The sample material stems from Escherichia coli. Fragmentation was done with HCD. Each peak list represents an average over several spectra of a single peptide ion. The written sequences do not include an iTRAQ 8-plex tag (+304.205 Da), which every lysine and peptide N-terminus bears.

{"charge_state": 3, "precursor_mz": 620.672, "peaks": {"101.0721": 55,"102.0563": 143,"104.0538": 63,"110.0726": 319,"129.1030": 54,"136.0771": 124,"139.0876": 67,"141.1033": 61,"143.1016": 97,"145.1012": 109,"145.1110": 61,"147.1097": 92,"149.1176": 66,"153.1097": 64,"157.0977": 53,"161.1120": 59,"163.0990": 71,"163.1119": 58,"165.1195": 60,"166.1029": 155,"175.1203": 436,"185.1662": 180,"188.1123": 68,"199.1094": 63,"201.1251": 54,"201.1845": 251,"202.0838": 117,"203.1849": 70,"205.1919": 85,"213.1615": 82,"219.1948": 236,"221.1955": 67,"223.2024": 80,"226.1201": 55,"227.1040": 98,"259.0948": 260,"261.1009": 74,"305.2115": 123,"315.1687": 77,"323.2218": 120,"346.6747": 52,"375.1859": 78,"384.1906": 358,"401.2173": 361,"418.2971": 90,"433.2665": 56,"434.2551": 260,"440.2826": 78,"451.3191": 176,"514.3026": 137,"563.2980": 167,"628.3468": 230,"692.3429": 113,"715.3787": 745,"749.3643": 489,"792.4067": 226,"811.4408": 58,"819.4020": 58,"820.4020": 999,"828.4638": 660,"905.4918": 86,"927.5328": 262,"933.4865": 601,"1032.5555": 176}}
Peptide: EEEGALVISNLPER - high
Elemental formula: C73[13C]7H134N21[15N]O28
Explained intensity: 69%
Protein match: Aminopeptidase N (pepN, P04825)
Residues: 76-89
Stretches of unproven order: P12-E13
Peak annotations: E immonium 102.0563; y1 175.1203; internal LV-CO 185.1662; internal PE-CO 199.1094; internal IS 201.1251; internal SN 202.0838; internal LV 213.1615; internal PE 227.1040; internal EE 259.0948; whole tag 305.2115; internal ISN 315.1687; y3-NH3 384.1906; y3 401.2173; b1 434.2551; y4 514.3026; b2 563.2980; y5 628.3468; b3 692.3429; y6 715.3787; b4 749.3643; a5 792.4067; y7-NH3 811.4408; b5 820.4020; y7 828.4638; a6 905.4918; y8 927.5328; b6 933.4865; b7 1032.5555